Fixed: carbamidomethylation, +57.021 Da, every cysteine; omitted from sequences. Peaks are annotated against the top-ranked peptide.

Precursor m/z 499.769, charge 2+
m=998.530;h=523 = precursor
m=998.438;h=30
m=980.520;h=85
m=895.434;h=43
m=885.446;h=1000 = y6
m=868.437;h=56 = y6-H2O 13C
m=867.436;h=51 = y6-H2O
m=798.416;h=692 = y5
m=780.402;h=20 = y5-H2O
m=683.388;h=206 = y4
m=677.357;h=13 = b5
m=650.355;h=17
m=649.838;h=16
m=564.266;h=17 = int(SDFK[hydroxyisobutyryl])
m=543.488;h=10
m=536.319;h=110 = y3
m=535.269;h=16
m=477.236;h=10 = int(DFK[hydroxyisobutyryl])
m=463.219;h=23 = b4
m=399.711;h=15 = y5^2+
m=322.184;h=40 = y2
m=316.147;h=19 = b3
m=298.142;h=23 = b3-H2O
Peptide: ISDFK[hydroxyisobutyryl]FR
Match confidence: strong
Could also be: none
Modifications: hydroxyisobutyrylation on K5
Chemical formula: C47H71N11O13
Calculated mass: 997.5233 Da
Explained intensity: 93%
Bond coverage: 5 of 6
Protein: Interferon-induced very large GTPase 1 (Gvin1, Q80SU7)
Stretches of unproven order: F6-R7

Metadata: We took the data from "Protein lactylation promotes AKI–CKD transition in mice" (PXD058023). Origin (species): Mus musculus. Recorded for this sample: material: kidney. Protease for the digest: trypsin. MS instrument: timsTOF Pro. Where isotope peaks gave a fragment's charge, it was converted to its singly charged m/z.